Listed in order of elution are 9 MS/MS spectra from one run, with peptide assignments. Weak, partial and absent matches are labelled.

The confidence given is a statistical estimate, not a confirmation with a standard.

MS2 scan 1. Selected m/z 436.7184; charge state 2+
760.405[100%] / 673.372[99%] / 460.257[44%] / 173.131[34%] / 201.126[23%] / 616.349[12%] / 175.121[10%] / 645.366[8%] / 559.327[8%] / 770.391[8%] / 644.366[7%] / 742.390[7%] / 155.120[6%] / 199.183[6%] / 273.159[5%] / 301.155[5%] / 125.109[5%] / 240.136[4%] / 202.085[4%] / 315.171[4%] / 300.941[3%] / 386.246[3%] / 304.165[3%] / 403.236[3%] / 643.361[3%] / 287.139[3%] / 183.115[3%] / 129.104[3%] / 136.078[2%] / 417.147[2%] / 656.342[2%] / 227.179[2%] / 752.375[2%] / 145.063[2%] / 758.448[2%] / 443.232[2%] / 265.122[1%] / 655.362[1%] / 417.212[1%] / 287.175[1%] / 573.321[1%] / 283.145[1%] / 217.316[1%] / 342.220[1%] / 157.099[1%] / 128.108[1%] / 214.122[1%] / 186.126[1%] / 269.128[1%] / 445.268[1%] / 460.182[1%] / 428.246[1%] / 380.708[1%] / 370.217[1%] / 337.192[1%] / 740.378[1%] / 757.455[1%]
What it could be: none found
Observed mass: 871.422 Da

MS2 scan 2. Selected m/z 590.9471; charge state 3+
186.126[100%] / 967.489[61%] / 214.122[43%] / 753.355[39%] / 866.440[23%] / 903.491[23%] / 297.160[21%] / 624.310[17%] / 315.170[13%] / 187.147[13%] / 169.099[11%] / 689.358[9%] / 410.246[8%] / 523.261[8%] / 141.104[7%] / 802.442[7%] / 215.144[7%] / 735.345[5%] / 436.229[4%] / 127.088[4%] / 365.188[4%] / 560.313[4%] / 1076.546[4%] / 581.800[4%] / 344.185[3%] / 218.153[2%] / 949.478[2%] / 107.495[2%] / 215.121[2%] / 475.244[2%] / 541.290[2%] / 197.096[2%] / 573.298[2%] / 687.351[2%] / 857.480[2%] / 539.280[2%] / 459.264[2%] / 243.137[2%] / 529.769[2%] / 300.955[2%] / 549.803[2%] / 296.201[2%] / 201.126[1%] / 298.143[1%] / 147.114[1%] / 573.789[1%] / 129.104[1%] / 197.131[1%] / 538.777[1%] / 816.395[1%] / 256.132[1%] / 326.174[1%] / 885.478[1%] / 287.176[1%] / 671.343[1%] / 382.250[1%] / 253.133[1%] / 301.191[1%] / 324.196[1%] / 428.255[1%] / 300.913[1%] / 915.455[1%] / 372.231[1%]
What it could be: unassigned
Observed mass: 1769.819 Da

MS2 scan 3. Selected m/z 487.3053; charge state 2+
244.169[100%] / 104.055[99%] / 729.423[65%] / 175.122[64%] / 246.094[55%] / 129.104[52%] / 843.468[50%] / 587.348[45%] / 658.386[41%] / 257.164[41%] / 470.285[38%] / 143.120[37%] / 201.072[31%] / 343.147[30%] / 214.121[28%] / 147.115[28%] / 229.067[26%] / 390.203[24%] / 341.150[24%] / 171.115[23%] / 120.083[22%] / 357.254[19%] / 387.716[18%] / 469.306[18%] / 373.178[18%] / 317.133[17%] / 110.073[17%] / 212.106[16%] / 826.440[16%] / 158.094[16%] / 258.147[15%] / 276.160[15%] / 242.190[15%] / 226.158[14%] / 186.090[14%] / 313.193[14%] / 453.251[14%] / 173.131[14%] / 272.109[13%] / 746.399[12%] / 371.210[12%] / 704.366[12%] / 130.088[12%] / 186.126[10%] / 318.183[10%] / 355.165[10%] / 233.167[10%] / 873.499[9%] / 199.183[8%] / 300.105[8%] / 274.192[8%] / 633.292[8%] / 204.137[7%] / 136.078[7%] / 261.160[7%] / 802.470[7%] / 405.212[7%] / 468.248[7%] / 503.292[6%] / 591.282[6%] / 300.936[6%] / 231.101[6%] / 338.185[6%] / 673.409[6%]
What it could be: unassigned
Observed mass: 972.596 Da

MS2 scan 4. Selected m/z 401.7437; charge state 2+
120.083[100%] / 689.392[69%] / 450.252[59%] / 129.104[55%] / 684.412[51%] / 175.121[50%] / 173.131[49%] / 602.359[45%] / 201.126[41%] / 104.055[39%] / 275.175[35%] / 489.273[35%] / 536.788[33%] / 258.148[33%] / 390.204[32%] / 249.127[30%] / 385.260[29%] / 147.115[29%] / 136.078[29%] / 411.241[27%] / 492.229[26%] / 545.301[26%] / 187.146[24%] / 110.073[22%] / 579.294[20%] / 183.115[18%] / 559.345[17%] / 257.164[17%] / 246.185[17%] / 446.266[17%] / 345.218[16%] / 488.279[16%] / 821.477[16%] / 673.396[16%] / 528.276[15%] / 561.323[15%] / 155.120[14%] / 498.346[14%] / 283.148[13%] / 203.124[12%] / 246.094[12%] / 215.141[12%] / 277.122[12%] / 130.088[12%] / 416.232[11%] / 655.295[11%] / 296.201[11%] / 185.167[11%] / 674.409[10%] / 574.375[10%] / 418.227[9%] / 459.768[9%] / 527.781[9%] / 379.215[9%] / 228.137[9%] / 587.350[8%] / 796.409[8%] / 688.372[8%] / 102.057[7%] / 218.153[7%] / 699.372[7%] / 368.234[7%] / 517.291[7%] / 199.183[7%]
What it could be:
  LSLVDQK (near certain, 98%)
Modifications: none
Monoisotopic mass: 801.4596 Da
Protein: Thiamine diphosphokinase (RAK27_17190, A0AAW9K982)
Location: 170-176
Observed mass: 801.473 Da
Peak identities: {"129.104": "y1-H2O", "130.088": "y1-NH3", "147.115": "y1", "173.131": "a2", "183.115": "b2-H2O", "201.126": "b2", "257.164": "y2-H2O", "258.148": "y2-NH3", "275.175": "y2", "296.201": "b3-H2O", "390.204": "y3", "489.273": "y4", "602.359": "y5", "689.392": "y6"}
Likely interfering peptide: INGPHGEIPIR (3+), giving y1 175.121, b2 228.137, y3 385.260, y4 498.346, y6 684.412, y7 821.477

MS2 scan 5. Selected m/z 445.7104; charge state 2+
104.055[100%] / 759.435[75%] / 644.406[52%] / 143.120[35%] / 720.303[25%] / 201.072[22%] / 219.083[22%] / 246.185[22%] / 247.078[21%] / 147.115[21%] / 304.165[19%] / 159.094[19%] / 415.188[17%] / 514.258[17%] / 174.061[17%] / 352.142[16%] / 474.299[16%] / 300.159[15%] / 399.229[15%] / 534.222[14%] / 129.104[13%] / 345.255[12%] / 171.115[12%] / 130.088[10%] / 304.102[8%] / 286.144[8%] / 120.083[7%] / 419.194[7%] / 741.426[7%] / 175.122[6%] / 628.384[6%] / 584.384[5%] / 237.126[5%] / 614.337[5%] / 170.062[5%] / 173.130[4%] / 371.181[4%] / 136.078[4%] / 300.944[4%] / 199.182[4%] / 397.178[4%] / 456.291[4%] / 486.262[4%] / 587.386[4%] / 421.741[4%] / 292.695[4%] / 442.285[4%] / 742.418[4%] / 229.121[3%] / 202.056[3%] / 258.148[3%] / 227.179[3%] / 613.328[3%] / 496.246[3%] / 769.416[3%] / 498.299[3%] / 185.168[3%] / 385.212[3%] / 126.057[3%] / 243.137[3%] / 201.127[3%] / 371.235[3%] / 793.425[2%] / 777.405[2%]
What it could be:
  GLWDDER (likely, 80%)
Observed mass: 889.406 Da
Peak identities: {"143.120": "a2", "159.094": "immonium W", "171.115": "b2", "175.122": "y1", "304.165": "y2", "352.142": "y5-NH3²⁺", "419.194": "y3", "534.222": "y4", "720.303": "y5"}
Likely interfering peptide: MDGIEVVK (2+), giving y1 147.115, y2 246.185, b2 247.078, b3 304.102, y3 345.255, y4 474.299, y5 587.386, y6 644.406, y7 759.435

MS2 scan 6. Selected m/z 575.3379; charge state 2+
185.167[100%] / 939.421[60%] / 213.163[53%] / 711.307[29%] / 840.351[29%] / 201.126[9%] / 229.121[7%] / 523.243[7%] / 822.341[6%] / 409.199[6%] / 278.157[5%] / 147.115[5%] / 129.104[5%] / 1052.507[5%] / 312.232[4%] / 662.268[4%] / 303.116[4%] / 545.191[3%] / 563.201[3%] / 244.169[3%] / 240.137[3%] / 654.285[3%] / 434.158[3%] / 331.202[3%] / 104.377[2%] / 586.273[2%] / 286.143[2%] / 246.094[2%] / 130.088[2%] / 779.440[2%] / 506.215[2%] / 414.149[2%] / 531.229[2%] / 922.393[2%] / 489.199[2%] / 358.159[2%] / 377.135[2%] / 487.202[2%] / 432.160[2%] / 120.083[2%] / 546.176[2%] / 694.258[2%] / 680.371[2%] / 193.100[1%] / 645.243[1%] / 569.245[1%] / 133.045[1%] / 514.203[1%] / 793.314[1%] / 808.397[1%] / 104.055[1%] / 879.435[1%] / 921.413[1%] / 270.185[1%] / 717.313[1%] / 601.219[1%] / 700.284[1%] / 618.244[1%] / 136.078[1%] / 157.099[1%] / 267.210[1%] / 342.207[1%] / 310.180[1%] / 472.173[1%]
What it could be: unassigned
Observed mass: 1148.661 Da

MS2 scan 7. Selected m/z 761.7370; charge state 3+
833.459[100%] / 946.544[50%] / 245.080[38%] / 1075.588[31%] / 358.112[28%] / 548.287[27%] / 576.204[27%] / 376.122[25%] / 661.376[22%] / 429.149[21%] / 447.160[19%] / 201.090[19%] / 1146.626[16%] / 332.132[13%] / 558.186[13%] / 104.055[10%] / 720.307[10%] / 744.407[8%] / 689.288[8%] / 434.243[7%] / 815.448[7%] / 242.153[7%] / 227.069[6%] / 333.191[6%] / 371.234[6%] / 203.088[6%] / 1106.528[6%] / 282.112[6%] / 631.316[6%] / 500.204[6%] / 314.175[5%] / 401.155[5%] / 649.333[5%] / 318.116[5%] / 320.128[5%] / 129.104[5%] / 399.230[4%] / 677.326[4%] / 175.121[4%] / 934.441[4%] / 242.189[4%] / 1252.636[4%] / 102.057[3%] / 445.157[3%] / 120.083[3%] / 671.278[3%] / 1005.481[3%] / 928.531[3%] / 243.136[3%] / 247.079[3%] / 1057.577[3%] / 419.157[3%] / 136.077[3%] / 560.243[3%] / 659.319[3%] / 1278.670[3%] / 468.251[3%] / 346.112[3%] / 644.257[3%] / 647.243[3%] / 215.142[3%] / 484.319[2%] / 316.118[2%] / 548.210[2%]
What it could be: unknown
Observed mass: 2282.189 Da

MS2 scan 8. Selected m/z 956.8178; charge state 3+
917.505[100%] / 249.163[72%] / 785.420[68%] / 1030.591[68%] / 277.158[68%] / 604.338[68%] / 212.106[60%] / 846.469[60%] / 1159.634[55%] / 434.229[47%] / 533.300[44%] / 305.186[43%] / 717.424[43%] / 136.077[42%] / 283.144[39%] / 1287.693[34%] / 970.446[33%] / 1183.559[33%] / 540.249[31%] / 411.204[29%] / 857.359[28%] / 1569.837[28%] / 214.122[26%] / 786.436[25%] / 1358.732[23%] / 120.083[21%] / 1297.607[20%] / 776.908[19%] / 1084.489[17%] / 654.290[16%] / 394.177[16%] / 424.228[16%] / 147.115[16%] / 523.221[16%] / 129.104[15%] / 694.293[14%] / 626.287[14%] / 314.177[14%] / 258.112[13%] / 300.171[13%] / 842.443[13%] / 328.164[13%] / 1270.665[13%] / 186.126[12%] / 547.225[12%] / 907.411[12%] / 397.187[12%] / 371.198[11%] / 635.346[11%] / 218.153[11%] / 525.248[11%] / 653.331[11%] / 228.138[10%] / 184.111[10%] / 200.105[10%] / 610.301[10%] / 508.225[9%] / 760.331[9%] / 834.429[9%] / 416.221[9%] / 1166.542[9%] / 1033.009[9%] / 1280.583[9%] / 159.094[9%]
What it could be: no peptide assigned
Observed mass: 2867.432 Da

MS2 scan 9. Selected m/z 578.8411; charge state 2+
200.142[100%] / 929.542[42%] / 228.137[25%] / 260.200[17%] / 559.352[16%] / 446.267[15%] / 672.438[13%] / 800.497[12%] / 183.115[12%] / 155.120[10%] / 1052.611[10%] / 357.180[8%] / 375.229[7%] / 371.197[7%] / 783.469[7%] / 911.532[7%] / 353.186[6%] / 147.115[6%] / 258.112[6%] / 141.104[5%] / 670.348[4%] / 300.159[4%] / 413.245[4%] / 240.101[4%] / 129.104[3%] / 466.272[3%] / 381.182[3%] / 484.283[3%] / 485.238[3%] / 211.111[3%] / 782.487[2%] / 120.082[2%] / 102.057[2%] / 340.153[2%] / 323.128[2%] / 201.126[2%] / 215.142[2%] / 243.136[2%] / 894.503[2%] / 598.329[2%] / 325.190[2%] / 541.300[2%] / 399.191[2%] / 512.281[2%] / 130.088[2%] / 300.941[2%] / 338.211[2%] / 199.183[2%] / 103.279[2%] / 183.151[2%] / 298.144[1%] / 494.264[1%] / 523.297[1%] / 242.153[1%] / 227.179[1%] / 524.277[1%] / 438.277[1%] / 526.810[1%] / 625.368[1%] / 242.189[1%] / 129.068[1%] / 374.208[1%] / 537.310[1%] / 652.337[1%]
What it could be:
  IQDQIAELVK (likely, 80%)
Observed mass: 1155.668 Da
Peak identities: {"102.057": "immonium E", "129.104": "y1-H2O", "130.088": "y1-NH3", "147.115": "y1", "242.153": "b2", "340.153": "b3-NH3", "357.180": "b3", "485.238": "b4", "559.352": "y5", "598.329": "b5", "652.337": "b6-NH3", "672.438": "y6", "782.487": "y7-H2O", "783.469": "y7-NH3", "800.497": "y7"}

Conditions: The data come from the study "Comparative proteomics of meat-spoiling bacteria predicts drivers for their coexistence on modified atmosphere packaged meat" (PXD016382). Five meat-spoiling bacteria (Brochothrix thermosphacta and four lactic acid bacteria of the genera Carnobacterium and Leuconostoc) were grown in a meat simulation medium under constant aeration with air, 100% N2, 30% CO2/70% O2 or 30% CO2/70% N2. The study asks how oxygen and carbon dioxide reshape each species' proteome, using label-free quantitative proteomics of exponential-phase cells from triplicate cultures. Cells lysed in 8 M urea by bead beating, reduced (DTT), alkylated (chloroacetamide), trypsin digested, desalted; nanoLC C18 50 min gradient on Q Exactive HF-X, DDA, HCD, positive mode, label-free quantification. Digested with trypsin. Instrument = Q Exactive HF-X; fragmentation = HCD.